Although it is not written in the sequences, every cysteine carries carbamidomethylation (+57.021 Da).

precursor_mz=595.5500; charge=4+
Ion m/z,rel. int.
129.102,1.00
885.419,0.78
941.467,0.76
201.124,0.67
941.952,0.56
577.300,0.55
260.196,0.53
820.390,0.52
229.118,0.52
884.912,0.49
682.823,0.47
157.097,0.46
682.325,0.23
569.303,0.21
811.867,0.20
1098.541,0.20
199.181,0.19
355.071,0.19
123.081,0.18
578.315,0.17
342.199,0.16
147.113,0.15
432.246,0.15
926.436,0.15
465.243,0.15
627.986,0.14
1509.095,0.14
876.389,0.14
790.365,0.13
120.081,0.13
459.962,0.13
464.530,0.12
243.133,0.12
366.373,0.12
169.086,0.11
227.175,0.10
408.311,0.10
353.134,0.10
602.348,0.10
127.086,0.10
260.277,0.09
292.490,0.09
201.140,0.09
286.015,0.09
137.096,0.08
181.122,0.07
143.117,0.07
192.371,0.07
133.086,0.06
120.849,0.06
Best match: (+43.01)-ILDILEYIHEHEYVHGDIK (prob. 0.90)
Modifications: carbamylation on the N-terminus
Calculated mass: 2378.1907 Da
Precursor error: -8.3 ppm
Explained intensity: 47%
Backbone bonds with an ion: 9 of 18
Observed mass: 2378.171 Da
Order taken from the database: L2-I4, Y7-I8, H9-V14, G16-D17
Peak labels:
- a1, 129.102
- y1, 147.113
- b1, 157.097
- y2, 260.196
- int(LDI), 342.199
- y4, 432.246
- y5, 569.303
- y15^3+, 627.986
- y11^2+, 682.325
- y13^2+, 820.390
- y14-NH3^2+, 876.389
- y14^2+, 884.912
- y14^2+ isotope, 885.419
- y15^2+, 941.467

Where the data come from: Sample species: Homo sapiens. Recorded for this sample: run type: fraction series; strain: HEK293; material: cells; fraction: 06. Protease for the digest: trypsin. Fragmentation: HCD.